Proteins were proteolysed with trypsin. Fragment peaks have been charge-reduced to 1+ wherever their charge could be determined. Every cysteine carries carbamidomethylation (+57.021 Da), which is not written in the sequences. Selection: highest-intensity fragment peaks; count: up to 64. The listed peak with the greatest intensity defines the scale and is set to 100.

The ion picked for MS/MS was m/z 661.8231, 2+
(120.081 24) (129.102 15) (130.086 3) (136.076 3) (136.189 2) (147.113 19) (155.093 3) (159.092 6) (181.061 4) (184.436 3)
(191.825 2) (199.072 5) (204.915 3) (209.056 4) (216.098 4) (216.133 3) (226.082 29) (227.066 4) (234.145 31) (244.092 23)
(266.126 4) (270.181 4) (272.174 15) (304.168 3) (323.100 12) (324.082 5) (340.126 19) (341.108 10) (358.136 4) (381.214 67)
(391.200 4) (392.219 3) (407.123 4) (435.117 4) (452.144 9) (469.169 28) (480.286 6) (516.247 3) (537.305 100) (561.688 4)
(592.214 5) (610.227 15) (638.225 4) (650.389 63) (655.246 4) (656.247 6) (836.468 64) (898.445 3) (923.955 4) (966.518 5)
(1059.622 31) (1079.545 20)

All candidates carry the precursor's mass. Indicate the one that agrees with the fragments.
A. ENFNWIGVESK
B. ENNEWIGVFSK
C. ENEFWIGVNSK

Which one? B, ENNEWIGVFSK.

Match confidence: 99%
Marked peaks: 537.31: y5; 381.21: y3; 836.47: y7; 650.39: y6; 234.15: y2; 226.08: b2-H2O; 469.17: b4-H2O; 120.08: F immonium; 244.09: b2; 1079.55: y9; 340.13: b3-H2O; 147.11: y1; 129.10: y1-H2O; 341.11: b3-NH3; 159.09: W immonium; 480.29: y4; 216.10: a2; 270.18: internal IGV; 655.25: b5-H2O; 391.20: internal GVFS; 358.14: b3; 227.07: b2-NH3; 304.17: internal GVF; 216.13: y2-H2O; 130.09: y1-NH3